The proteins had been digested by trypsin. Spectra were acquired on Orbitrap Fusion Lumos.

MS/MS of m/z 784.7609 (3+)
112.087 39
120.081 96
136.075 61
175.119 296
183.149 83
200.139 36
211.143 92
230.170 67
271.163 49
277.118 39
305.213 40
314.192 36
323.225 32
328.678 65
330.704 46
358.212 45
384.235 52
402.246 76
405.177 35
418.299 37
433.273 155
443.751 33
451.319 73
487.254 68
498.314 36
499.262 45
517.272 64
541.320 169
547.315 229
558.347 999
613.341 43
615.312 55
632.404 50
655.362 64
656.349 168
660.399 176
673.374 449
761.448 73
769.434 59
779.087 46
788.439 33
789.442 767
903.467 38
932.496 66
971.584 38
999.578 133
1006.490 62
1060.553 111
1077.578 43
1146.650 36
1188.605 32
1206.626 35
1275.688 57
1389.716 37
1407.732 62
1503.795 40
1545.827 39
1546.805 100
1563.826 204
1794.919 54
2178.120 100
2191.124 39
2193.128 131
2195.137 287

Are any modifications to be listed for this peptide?
Yes, report a TMTpro tag on the N-terminus and deamidation on N12.

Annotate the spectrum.
R-NH3 immonium 112.087, F immonium 120.081, Y immonium 136.075, y1 175.119, int(PL-CO) 183.149, int(PL) 211.143, y4-NH3++ 271.163, int(FE) 277.118, intact tag 305.213, y2-NH3 314.192, y5-NH3++ 328.678, int(PLF) 358.212, int(NLR) 384.235, int(FEQ) 405.177, b1 433.273, int(EPLF) 487.254, int(N[+0.9840]NLR) 499.262, y4-NH3 541.320, b2 547.315, y4 558.347, int(PLFEQ) 615.312, a3 632.404, y5-NH3 656.349, b3 660.399, y5 673.374, a4 761.448, y6-NH3 769.434, parent-NH3+++ 779.087, b4 789.442, y7-NH3 932.496, a6 971.584, b6 999.578, y8-NH3 1060.553, y8 1077.578, b7 1146.650, y9-H2O 1188.605, y9 1206.626, b8 1275.688, y12-H2O 1545.827, y12-NH3 1546.805, y12 1563.826, b12 1794.919

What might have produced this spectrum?
[+304.2071]-QNLEPLFEQYIN[+0.9840]NLRR [high]